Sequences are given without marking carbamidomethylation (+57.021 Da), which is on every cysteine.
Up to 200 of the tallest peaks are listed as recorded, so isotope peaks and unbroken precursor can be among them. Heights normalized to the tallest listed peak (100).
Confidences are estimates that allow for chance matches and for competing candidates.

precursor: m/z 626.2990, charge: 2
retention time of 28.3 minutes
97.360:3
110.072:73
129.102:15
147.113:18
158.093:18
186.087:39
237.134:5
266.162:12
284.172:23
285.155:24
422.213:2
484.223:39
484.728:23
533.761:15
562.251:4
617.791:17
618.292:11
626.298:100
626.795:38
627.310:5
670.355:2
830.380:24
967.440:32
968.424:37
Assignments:
- y1 +K, 147.113
- y2 +H, 284.172
- y6, 670.355
- y7 +C, 830.380
- y8 +H, 967.440
- y8^2, 484.223
- y9^2 +V, 533.761
- b2 +NA, 186.087
- b3 +V, 285.155
- b4 +H, 422.213
- b9, 968.424
- y1-18, 129.102
- y2-18, 266.162
- a2, 158.093
- parent-17^2, 617.791
- parent^2, 626.298
- internal-VH, 237.134
- Imm-H, 110.072
- y8^2 13C, 484.728
- parent-17^2 13C, 618.292
- parent^2 13C, 626.795
Peptide candidates:
1. NAVHCGSIEHK: almost certain
Chemical formula: C51H82N18O17S; Monoisotopic mass: 1250.5826 Da; Precursor error: +0.7 ppm; Share of listed intensity explained: 98%; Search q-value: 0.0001; Taxon: Pseudomonas putida; Observed mass: 1250.583 Da; Residues whose order the peaks leave open: N1-A2, G6-E9

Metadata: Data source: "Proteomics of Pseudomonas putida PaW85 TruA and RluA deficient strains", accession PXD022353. The material is from Pseudomonas putida KT2440. Cleavage enzyme: trypsin. Instrument | LTQ Orbitrap XL.